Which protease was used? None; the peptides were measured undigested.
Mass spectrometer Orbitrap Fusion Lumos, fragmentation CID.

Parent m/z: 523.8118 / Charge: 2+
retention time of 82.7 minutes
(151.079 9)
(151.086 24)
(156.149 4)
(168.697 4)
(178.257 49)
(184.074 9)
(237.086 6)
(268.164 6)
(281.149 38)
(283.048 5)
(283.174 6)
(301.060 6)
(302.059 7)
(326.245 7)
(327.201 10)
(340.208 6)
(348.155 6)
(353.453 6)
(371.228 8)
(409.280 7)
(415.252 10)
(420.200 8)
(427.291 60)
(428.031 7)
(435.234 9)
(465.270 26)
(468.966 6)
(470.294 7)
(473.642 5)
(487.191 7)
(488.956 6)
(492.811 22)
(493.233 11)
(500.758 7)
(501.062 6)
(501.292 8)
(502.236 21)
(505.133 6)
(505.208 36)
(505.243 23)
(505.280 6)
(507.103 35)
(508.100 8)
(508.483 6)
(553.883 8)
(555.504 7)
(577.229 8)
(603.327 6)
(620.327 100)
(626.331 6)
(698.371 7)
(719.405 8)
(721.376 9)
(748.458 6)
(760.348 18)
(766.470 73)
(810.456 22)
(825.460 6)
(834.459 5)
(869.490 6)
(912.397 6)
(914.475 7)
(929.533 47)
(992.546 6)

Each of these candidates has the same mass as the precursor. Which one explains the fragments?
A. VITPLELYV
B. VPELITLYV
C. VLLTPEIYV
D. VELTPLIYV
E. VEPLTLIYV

Select C (VLLTPEIYV). Count of matched b and y ions: 4 for A, 3 for B, 8 for C, 3 for D and 3 for E.

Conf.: 99%
Peak assignments: 281.149 is y2 | 326.245 is b3 | 409.280 is b4-H2O | 427.291 is b4 | 620.327 is y5 | 721.376 is y6 | 748.458 is b7-H2O | 766.470 is b7 | 834.459 is y7 | 929.533 is b8